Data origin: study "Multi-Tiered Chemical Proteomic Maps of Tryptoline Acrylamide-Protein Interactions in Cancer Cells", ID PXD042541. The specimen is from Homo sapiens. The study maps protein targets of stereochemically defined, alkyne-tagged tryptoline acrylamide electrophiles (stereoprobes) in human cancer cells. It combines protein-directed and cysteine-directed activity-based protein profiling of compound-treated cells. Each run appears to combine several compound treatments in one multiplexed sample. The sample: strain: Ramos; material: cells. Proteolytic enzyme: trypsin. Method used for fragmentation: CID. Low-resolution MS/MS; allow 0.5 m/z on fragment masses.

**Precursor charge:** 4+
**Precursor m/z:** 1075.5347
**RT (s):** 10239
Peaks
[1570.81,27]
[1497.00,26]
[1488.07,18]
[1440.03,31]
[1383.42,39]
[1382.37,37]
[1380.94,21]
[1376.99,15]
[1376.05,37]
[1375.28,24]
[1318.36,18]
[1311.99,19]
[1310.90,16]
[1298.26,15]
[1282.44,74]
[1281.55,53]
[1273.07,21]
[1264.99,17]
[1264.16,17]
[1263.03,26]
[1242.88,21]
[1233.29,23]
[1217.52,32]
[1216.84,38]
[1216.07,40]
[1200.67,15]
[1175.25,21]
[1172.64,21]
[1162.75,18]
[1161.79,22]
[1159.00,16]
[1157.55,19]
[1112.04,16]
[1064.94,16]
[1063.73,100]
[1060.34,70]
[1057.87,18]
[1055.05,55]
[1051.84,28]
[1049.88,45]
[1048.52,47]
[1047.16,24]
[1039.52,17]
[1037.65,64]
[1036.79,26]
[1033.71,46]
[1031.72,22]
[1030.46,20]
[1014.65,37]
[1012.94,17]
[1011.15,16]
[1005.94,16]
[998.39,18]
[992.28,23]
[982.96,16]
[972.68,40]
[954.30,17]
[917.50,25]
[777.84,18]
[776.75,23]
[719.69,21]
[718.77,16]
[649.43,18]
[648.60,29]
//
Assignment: [+304.2071]-WILDTDIFNEWMNEEDYEVDEN[+0.9840]RK[+304.2071]PVSFR
Confidence: 25%
Other possibilities: [+304.2071]-WILDTDIFNEWMN[+0.9840]EEDYEVDENRK[+304.2071]PVSFR (10%)
Positional isomers that this scan does not fully resolve.
Explained peaks (top candidate): 719.69 y9^2 | 972.68 y13^2 | 1030.46 b6-H2O or y14^2 | 1037.65 y6 | 1048.52 b6 | 1112.04 b15-H2O^2 | 1159.00 y16^2 | 1161.79 b7 | 1162.75 b7+i | 1216.07 y17^2 | 1281.55 y18^2 | 1376.05 b28^3